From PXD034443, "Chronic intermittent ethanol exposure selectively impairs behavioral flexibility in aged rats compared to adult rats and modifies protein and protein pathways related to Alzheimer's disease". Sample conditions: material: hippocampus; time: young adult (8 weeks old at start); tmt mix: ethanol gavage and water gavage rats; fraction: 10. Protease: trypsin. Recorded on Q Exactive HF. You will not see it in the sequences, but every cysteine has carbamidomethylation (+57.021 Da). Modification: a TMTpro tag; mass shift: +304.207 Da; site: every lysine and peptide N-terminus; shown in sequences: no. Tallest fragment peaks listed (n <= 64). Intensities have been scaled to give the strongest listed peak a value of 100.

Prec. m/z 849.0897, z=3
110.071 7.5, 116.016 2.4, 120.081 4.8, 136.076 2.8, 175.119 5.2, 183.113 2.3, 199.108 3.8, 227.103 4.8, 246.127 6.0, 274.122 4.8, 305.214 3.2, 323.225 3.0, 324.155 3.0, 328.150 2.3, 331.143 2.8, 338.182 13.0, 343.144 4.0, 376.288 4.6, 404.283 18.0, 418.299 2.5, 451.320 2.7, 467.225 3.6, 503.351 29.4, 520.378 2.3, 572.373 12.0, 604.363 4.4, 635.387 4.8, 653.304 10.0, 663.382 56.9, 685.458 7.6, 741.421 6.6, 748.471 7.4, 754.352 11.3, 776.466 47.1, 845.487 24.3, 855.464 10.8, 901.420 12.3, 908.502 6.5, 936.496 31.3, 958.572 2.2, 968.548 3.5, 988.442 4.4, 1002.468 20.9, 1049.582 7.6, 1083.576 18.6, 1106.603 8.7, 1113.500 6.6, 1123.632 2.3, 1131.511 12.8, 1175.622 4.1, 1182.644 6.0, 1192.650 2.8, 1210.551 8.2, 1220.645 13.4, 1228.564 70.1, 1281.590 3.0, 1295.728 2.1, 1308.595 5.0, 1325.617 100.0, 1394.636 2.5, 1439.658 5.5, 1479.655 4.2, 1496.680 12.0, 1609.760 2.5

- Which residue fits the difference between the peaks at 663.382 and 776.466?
  A gap of 113.084 fits leucine or isoleucine (L/I), residue mass 113.084.

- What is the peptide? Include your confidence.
  VVCICLGNPPETFTWEYR - very high

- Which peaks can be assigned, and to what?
    1325.62 y10
  1228.56 y9
  663.38 b3
  776.47 b4
  936.50 b5
  503.35 b2
  1002.47 y7
  404.28 b1
  1220.65 b8
  338.18 y2
  1131.51 y8
  901.42 y6
  1496.68 y12
  754.35 y5
  653.30 y4
  1106.60 b7
  1210.55 y9-18
  1049.58 b6
  748.47 a4
  1113.50 y8-18
  908.50 a5
  246.13 int CI-28
  1439.66 y11
  175.12 y1
  1308.60 y10-17
  274.12 int CI
  227.10 int PE
  120.08 immonium F
  635.39 a3
  376.29 a1
  1479.66 y12-17
  199.11 int PE-28
  467.23 y3
  305.21 intact tag
  324.16 int PPE
  136.08 immonium Y
  1192.65 a8
  331.14 int CLG
  1609.76 y13
  328.15 int PET

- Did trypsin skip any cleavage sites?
  Missed cleavages: none.